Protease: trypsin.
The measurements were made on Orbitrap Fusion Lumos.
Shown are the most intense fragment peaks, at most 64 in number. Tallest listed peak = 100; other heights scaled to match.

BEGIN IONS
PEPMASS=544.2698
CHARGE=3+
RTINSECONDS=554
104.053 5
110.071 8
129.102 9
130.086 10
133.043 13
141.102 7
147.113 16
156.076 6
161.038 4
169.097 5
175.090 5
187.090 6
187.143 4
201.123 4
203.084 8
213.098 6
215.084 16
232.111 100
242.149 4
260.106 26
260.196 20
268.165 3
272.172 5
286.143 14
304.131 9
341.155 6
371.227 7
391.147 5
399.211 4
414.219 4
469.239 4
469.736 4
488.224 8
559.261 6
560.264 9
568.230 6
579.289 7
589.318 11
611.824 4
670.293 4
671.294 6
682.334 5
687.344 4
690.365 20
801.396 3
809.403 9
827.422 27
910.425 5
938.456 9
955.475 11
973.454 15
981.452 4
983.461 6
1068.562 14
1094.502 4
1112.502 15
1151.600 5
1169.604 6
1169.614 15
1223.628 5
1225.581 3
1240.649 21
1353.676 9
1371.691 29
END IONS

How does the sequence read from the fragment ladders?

Precursor record: m/z 544.2698 | charge 3+ | neutral mass 1629.788 Da.

The y-ion series, read from the C-terminus, with a start of 19.018 (water plus a proton):
y1 147.113: +128.095 = K
y2 260.196: +113.083 = L/I
y ion 589.318: +329.122 = a gap, left open
y ion 690.365: +101.047 = T
y ion 827.422: +137.057 = H
y ion 955.475: +128.053 = Q
y ion 1068.562: +113.087 = L/I
y ion 1169.614: +101.052 = T
y ion 1240.649: +71.035 = A
y ion 1371.691: +131.042 = M
MH+ minus the last y ion: 259.10 = perhaps C(+57.02) + V, or M + Q (order unknown)

b series, N-terminal end first, starting from the mass of a proton (1.007):
b2 260.106: +259.099 = perhaps C(+57.02) + V, or M + Q (order unknown)
b3 391.147: +131.041 = M

So far the sequence reads [gap 259.099]MATLQHT[gap 329.122]LK, with masses in place of the unread parts. Mass does not tell L from I, so L stands for either.

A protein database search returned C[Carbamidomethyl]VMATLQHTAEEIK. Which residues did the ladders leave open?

Gap 259.099 -> C[Carbamidomethyl]V (259.099)
Gap 329.122 -> AEE (329.122)
Total: 1629.785 Da calculated, 1629.788 Da from the precursor.

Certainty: high, 99%
Peak identities: 232.111 (a(2)) | 1371.691 (y(12)) | 827.422 (y(7)) | 260.106 (b(2)) | 1240.649 (y(11)) | 690.365 (y(6)) | 260.196 (y(2)) | 147.113 (y(1)) | 1169.614 (y(10)) | 1068.562 (y(9)) | 133.043 (a(1)) | 955.475 (y(8)) | 589.318 (y(5)) | 130.086 (y(1)-NH3) | 304.131 (int(MAT)) | 938.456 (y(8)-NH3) | 1353.676 (y(12)-H2O) | 129.102 (y(1)-H2O) | 110.071 (immonium H) | 203.084 (int(MA)) | 371.227 (y(3)-H2O) | 104.053 (immonium M) | 175.090 (int(MA-CO)) | 1151.600 (y(10)-H2O) | 1223.628 (y(11)-NH3) | 391.147 (b(3)) | 469.736 (y(8)-NH3++) | 611.824 (y(11)-H2O++) | 414.219 (y(7)++) | 242.149 (int(LQ)) | 469.239 (y(8)-H2O++)